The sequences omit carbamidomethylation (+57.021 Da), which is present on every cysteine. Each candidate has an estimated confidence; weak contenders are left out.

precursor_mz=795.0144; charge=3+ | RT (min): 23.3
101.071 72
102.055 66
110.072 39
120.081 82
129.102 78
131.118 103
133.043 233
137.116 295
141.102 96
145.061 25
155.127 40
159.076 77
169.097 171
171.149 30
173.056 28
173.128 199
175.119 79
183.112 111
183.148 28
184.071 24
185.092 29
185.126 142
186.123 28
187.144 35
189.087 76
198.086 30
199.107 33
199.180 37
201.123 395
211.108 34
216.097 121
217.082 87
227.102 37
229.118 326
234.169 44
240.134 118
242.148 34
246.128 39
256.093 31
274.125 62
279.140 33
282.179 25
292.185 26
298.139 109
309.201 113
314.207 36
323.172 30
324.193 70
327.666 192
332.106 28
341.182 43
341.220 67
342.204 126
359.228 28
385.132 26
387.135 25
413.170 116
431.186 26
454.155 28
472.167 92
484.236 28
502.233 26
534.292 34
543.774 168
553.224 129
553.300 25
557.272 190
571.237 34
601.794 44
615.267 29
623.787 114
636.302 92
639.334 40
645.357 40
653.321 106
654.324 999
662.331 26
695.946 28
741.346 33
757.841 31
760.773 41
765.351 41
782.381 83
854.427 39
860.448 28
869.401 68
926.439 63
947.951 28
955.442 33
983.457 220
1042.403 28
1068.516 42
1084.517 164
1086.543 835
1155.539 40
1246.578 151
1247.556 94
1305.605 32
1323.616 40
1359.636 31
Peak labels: 101.071: imm(Q) | 102.055: imm(E) | 185.126: y1 | 189.087: a2 | 198.086: int. TGG-H2O | 216.097: int. TGG | 217.082: b2 | 240.134: int. PAA | 242.148: y2 | 279.140: y5 2+ | 298.139: int. PAE | 323.172: int. QPP | 327.666: y6 2+ | 332.106: b3 | 341.182: int. TPAA | 472.167: b5-H2O | 557.272: y5 | 571.237: int. PAEDGT | 653.321: y14-H2O 2+ | 654.324: y6 | 741.346: y16 2+ | 765.351: y7-NH3 | 782.381: y7 | 869.401: y8 | 926.439: y9 | 983.457: y10 | 1042.403: b11-H2O | 1084.517: y11 | 1155.539: y12 | 1305.605: y14-H2O | 1323.616: y14
Best candidate: SEDGTPAEDGTPAATGGSQPPSMGR[Label:13C(6)15N(4)] (almost certain)
Mods: a heavy SILAC label on R25
Chemical formula: C88[13C]6H149N25[15N]4O41S
Monoisotopic mass: 2382.0269 Da
Precursor mass error: -2.3 ppm
Explained intensity: 37%
Cleavages seen: 14 of 24
Species: Homo sapiens

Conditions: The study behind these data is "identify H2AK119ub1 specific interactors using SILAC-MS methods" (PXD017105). The sample analysed here came from Homo sapiens. Proteins were digested with trypsin. Mass spectrometer Q Exactive, fragmentation HCD.